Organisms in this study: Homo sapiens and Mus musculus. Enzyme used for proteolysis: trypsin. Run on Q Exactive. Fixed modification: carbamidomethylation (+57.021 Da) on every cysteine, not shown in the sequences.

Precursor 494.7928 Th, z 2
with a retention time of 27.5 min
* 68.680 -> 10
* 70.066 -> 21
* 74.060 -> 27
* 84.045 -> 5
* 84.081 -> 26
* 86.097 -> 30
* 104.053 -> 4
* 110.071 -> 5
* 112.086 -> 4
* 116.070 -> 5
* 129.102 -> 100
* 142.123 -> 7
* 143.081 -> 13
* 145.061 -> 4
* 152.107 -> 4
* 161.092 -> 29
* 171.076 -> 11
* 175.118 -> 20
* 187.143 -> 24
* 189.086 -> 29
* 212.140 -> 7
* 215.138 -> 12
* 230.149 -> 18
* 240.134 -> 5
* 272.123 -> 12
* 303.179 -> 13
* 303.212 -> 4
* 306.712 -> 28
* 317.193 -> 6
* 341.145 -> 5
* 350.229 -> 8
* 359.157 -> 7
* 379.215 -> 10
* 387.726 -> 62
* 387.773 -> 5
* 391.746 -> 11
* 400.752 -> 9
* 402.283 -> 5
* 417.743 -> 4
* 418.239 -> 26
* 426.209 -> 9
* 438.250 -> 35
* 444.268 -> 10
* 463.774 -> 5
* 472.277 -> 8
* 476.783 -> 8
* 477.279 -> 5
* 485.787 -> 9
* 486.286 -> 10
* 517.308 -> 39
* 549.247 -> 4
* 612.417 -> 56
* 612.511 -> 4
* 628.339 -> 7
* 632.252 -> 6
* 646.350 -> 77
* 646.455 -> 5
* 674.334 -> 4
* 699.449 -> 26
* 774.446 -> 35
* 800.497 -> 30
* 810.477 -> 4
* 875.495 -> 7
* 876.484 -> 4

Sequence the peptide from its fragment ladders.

The precursor sits at m/z 494.7928 with charge 2+, so the neutral mass is 987.571 Da.

From a start of water plus a proton (19.018), the y ions read from the C-terminal end:
y1 175.118: +156.100 = R
y3 317.193: +142.075 = tentatively A + A
y4 418.239: +101.046 = T
y5 517.308: +99.069 = V
y6 646.350: +129.042 = E
y7 774.446: +128.096 = K
y8 875.495: +101.049 = T
Going from the last y ion to the whole peptide (MH+): 113.08 = L/I

b ladder from the N-terminus, baseline proton = 1.007:
b2 215.138: +214.131 = a gap that fits L/I + T (order open)
b4 472.277: +257.139 = a gap that fits E + K, or R + T (order open)

Sequence with mass gaps: LTKEVT[gap 142.075]R. L = Leu or Ile.

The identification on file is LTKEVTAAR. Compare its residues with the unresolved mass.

- AA: calculated 142.074, observed 142.075
Peptide mass: 987.571 Da (calculated).

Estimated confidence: secure
Peaks accounted for: [(74.060, "imm(T)"), (84.045, "imm(E-H2O)"), (84.081, "imm(K-NH3)"), (86.097, "imm(L/I)"), (112.086, "imm(R-NH3)"), (175.118, "y1"), (187.143, "a2"), (215.138, "b2"), (317.193, "y3"), (379.215, "y7-NH3 2+"), (387.726, "y7 2+"), (418.239, "y4"), (438.250, "y8 2+"), (472.277, "b4"), (485.787, "precursor-H2O 2+"), (486.286, "precursor-H2O 2+ 13C"), (517.308, "y5"), (628.339, "y6-H2O"), (646.350, "y6"), (774.446, "y7"), (875.495, "y8")]